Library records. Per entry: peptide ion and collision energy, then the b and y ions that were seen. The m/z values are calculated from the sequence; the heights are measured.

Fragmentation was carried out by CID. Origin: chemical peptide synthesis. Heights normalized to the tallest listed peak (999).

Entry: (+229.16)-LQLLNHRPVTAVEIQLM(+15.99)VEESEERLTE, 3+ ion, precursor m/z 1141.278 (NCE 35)
<peaks>
518.293 / 125 "y4"
552.846 / 250 "b7^2"
647.336 / 250 "y5"
786.483 / 250 "b12^2"
811.524 / 125 "b5"
851.004 / 749 "b13^2"
863.411 / 375 "y7"
907.546 / 500 "b14^2"
948.583 / 125 "b6"
971.575 / 999 "b15^2"
992.453 / 250 "y8"
1010.991 / 125 "y17^2"
1028.117 / 375 "b16^2"
1061.515 / 125 "y18^2"
1101.635 / 375 "b17^2"
1104.684 / 125 "b7"
1111.049 / 250 "y19^2"
1121.496 / 624 "y9"
1215.691 / 250 "b19^2"
1220.564 / 250 "y10"
1280.212 / 375 "b20^2"
1306.155 / 125 "y22^2"
1367.599 / 125 "y11"
1388.249 / 250 "b22^2"
1452.771 / 250 "b23^2"
1476.261 / 125 "y25^2"
1480.684 / 125 "y12"
1540.290 / 125 "y26^2"
</peaks>

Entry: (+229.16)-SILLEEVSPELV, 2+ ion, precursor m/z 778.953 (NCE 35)
<peaks>
231.170 / 15 "y2"
430.286 / 31 "b2"
457.266 / 430 "y4"
543.370 / 77 "b3"
544.298 / 461 "y5"
643.366 / 338 "y6"
656.454 / 154 "b4"
785.497 / 77 "b5"
901.451 / 46 "y8"
914.540 / 92 "b6"
1013.608 / 799 "b7"
1014.535 / 261 "y9"
1100.640 / 999 "b8"
1127.619 / 46 "y10"
1326.735 / 92 "b10"
</peaks>

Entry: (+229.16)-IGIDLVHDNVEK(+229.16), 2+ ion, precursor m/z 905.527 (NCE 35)
<peaks>
343.254 / 86 "b1"
376.276 / 200 "y1"
400.276 / 114 "b2"
485.761 / 86 "y6^2"
505.318 / 171 "y2"
513.360 / 114 "b3"
604.387 / 57 "y3"
628.387 / 999 "b4"
717.893 / 57 "b11^2"
718.430 / 856 "y4"
734.404 / 86 "y11^2"
741.471 / 400 "b5"
833.457 / 314 "y5"
840.539 / 542 "b6"
970.516 / 628 "y6"
977.598 / 171 "b7"
1069.584 / 200 "y7"
1092.625 / 657 "b8"
1182.668 / 657 "y8"
1206.668 / 57 "b9"
1297.695 / 143 "y9"
1305.736 / 57 "b10"
1434.779 / 143 "b11"
1467.800 / 171 "y11"
</peaks>

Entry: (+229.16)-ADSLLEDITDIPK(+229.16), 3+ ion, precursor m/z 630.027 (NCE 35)
<peaks>
237.168 / 10 "y2^2"
293.710 / 10 "y3^2"
376.276 / 60 "y1"
473.328 / 999 "y2"
515.803 / 20 "y7^2"
580.324 / 20 "y8^2"
586.413 / 70 "y3"
616.350 / 40 "b4"
693.408 / 10 "y10^2"
701.440 / 40 "y4"
729.434 / 30 "b5"
802.487 / 40 "y5"
858.477 / 50 "b6"
973.504 / 50 "b7"
1086.588 / 30 "b8"
1302.663 / 80 "b10"
</peaks>

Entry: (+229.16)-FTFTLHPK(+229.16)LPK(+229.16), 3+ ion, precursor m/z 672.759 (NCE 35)
<peaks>
376.276 / 70 "y1"
377.239 / 40 "b1"
472.339 / 40 "y4^2"
473.328 / 180 "y2"
478.286 / 20 "b2"
488.776 / 40 "b6^2"
520.865 / 999 "y5^2"
537.303 / 20 "b7^2"
586.413 / 70 "y3"
589.395 / 110 "y6^2"
625.355 / 30 "b3"
645.937 / 40 "y7^2"
696.461 / 20 "y8^2"
715.932 / 140 "b8^2"
726.402 / 60 "b4"
769.995 / 30 "y9^2"
772.474 / 160 "b9^2"
820.519 / 110 "y10^2"
839.486 / 170 "b5"
943.670 / 10 "y4"
976.545 / 250 "b6"
1040.723 / 70 "y5"
</peaks>

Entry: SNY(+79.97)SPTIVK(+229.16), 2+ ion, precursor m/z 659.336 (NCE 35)
<peaks>
202.082 / 20 "b2"
345.242 / 80 "y4^2"
376.276 / 569 "y1"
393.768 / 50 "y5^2"
437.284 / 20 "y6^2"
445.112 / 230 "b3"
475.344 / 999 "y2"
532.144 / 380 "b4"
558.799 / 30 "y7^2"
588.428 / 190 "y3"
615.820 / 60 "y8^2"
629.197 / 100 "b5"
689.476 / 60 "y4"
730.244 / 70 "b6"
786.529 / 729 "y5"
843.328 / 430 "b7"
873.561 / 290 "y6"
942.397 / 230 "b8"
1116.590 / 70 "y7"
</peaks>

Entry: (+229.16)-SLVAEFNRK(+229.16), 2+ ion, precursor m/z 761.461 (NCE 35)
<peaks>
317.202 / 180 "b1"
376.276 / 320 "y1"
397.248 / 40 "y4^2"
430.286 / 320 "b2"
497.288 / 30 "y6^2"
529.355 / 410 "b3"
532.377 / 50 "y2"
546.822 / 30 "y7^2"
573.827 / 150 "b8^2"
600.392 / 200 "b4"
603.364 / 60 "y8^2"
646.420 / 90 "y3"
729.434 / 999 "b5"
793.488 / 400 "y4"
876.503 / 70 "b6"
922.531 / 200 "y5"
990.546 / 70 "b7"
993.568 / 450 "y6"
1092.636 / 290 "y7"
1146.647 / 300 "b8"
1205.720 / 160 "y8"
</peaks>

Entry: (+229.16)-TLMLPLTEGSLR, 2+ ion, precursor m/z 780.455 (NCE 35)
<peaks>
288.203 / 24 "y2"
331.218 / 256 "b1"
375.235 / 24 "y3"
432.257 / 305 "y4"
444.302 / 305 "b2"
558.808 / 37 "y10^2"
561.299 / 37 "y5"
575.342 / 719 "b3"
615.350 / 37 "y11^2"
688.427 / 877 "b4"
775.431 / 12 "y7"
785.479 / 24 "b5"
872.484 / 999 "y8"
898.563 / 183 "b6"
985.568 / 366 "y9"
999.611 / 171 "b7"
1116.608 / 353 "y10"
1128.654 / 195 "b8"
1185.675 / 73 "b9"
1229.692 / 268 "y11"
1272.707 / 61 "b10"
1385.791 / 97 "b11"
</peaks>

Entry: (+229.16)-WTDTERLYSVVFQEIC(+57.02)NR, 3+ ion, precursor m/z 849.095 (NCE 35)
<peaks>
416.250 / 70 "b1"
449.193 / 30 "y3"
483.727 / 20 "y7^2"
509.761 / 80 "b6^2"
517.297 / 40 "b2"
533.261 / 30 "y8^2"
562.277 / 160 "y4"
566.303 / 20 "b7^2"
632.324 / 509 "b3"
647.835 / 80 "b8^2"
691.319 / 180 "y5"
707.843 / 100 "y11^2"
733.372 / 80 "b4"
740.885 / 180 "b10^2"
764.385 / 260 "y12^2"
790.420 / 300 "b11^2"
819.378 / 280 "y6"
842.435 / 20 "y13^2"
862.414 / 60 "b5"
863.954 / 110 "b12^2"
906.957 / 40 "y14^2"
927.983 / 110 "b13^2"
957.481 / 999 "y15^2"
966.446 / 230 "y7"
992.504 / 350 "b14^2"
1014.994 / 60 "y16^2"
1018.516 / 10 "b6"
1049.046 / 60 "b15^2"
1065.515 / 340 "y8"
1129.062 / 40 "b16^2"
1131.600 / 10 "b7"
1164.583 / 70 "y9"
1186.083 / 90 "b17^2"
1251.615 / 80 "y10"
1294.663 / 20 "b8"
1414.678 / 50 "y11"
1480.763 / 20 "b10"
1527.762 / 50 "y12"
1579.832 / 10 "b11"
</peaks>

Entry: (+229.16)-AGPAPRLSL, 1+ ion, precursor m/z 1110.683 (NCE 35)
<peaks>
358.229 / 180 "b2"
455.282 / 110 "b3"
488.319 / 20 "y4"
526.319 / 999 "b4"
585.372 / 470 "y5"
623.371 / 40 "b5"
656.409 / 30 "y6"
753.462 / 350 "y7"
779.473 / 829 "b6"
810.483 / 460 "y8"
892.557 / 340 "b7"
979.589 / 659 "b8"
</peaks>

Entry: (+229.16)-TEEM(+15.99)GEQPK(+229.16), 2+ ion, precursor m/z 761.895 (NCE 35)
<peaks>
460.260 / 10 "b2"
473.328 / 50 "y2"
589.303 / 20 "b3"
601.387 / 20 "y3"
730.430 / 999 "y4"
922.403 / 20 "b6"
1050.461 / 30 "b7"
</peaks>

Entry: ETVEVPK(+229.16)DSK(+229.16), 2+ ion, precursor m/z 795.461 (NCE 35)
<peaks>
231.098 / 30 "b2"
330.166 / 30 "b3"
376.276 / 410 "y1"
459.209 / 60 "b4"
463.308 / 689 "y2"
506.797 / 20 "b7^2"
516.826 / 689 "y5^2"
558.277 / 30 "b5"
566.361 / 669 "y6^2"
578.335 / 190 "y3"
607.827 / 60 "b9^2"
630.882 / 260 "y7^2"
655.330 / 80 "b6"
680.416 / 300 "y8^2"
730.940 / 899 "y9^2"
935.593 / 30 "y4"
1012.588 / 40 "b7"
1032.645 / 999 "y5"
1127.615 / 649 "b8"
1131.714 / 100 "y6"
1214.647 / 170 "b9"
1260.756 / 80 "y7"
1359.825 / 250 "y8"
</peaks>

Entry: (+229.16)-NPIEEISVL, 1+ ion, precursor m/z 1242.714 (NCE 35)
<peaks>
441.266 / 19 "b2"
554.350 / 94 "b3"
683.393 / 245 "b4"
812.435 / 773 "b5"
899.508 / 38 "y8"
925.519 / 999 "b6"
1012.551 / 679 "b7"
1111.620 / 396 "b8"
</peaks>

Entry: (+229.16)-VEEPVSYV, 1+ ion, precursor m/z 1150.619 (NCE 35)
<peaks>
329.239 / 40 "b1"
458.281 / 330 "b2"
564.303 / 70 "y5"
587.324 / 999 "b3"
684.377 / 220 "b4"
783.445 / 659 "b5"
822.388 / 20 "y7"
870.477 / 589 "b6"
1033.540 / 689 "b7"
</peaks>